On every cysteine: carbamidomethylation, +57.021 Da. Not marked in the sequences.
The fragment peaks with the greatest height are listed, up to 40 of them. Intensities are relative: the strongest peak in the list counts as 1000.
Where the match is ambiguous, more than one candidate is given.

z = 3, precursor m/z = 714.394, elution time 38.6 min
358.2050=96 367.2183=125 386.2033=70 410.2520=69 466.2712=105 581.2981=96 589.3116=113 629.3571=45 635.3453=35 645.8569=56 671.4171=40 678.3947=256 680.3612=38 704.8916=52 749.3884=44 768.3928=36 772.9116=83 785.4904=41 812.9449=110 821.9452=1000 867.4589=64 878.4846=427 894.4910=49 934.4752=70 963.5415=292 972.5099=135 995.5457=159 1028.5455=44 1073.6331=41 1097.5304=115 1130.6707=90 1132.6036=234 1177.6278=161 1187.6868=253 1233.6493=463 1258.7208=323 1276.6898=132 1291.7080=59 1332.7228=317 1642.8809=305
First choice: SQGILPNVVTHTTLVDVYGK, very high
Calculated mass: 2140.1528 Da; Explained intensity: 59%; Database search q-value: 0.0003; Neutral mass: 2140.160 Da; Residues whose order the peaks leave open: S1-Q2, G3-I4, P6-V8, T13-L14, V17-K20
Explained peaks: 466.27 (y(4)), 581.30 (y(5)), 680.36 (y(6)), 894.49 (y(8)), 995.55 (y(9)), 1132.60 (y(10)), 1233.65 (y(11)), 1332.72 (y(12)), 1642.88 (y(15)), 821.95 (y(15)(2+)), 878.48 (y(16)(2+)), 963.54 (y(18)(2+)), 386.20 (b(4)), 812.94 (y(15)-H2O(2+))

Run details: Organism: Arabidopsis thaliana. Sample details: strain: Col-0; time: 2.5 weeks growth; medium: soil, 16 hour photoperiod. The protein sample was treated with trypsin for digestion. MS/MS acquired on Q Exactive.